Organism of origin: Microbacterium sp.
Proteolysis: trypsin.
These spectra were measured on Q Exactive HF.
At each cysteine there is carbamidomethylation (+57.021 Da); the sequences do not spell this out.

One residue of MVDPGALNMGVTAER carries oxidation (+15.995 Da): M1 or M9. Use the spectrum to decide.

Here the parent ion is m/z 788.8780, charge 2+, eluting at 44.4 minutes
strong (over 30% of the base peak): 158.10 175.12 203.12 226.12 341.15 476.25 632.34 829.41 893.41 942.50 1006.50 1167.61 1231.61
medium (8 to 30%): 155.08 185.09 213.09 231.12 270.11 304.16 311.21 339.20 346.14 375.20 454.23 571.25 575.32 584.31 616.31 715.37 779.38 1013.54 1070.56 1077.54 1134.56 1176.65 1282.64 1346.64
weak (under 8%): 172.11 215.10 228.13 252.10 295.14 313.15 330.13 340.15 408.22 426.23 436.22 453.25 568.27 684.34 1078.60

M9 is the modified position, so the peptide reads MVDPGALNM(+15.99)GVTAER. Take y8 at 893.41, y9 at 1006.50 and y12 at 1231.61: this evidence fits M9 and not M1.

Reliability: confident
Peak identities: 175.12 (y1) | 304.16 (y2) | 375.20 (y3) | 476.25 (y4) | 575.32 (y5) | 632.34 (y6) | 779.38 (y7) | 893.41 (y8) | 1006.50 (y9) | 1077.54 (y10) | 1134.56 (y11) | 1231.61 (y12) | 616.31 (y12++) | 1346.64 (y13) | 231.12 (b2) | 346.14 (b3) | 571.25 (b6) | 684.34 (b7) | 715.37 (y7-CH4SO) | 829.41 (y8-CH4SO) | 942.50 (y9-CH4SO) | 1013.54 (y10-CH4SO) | 1070.56 (y11-CH4SO) | 1167.61 (y12-CH4SO) | 584.31 (y12-CH4SO++) | 1282.64 (y13-CH4SO) | 203.12 (a2) | 155.08 (int PG) | 185.09 (int DP-CO) | 213.09 (int DP) | 215.10 (int VD) | 226.12 (int PGA) | 228.13 (int LN) | 270.11 (int DPG) | 339.20 (int PGAL) | 341.15 (int DPGA) | 453.25 (int PGALN)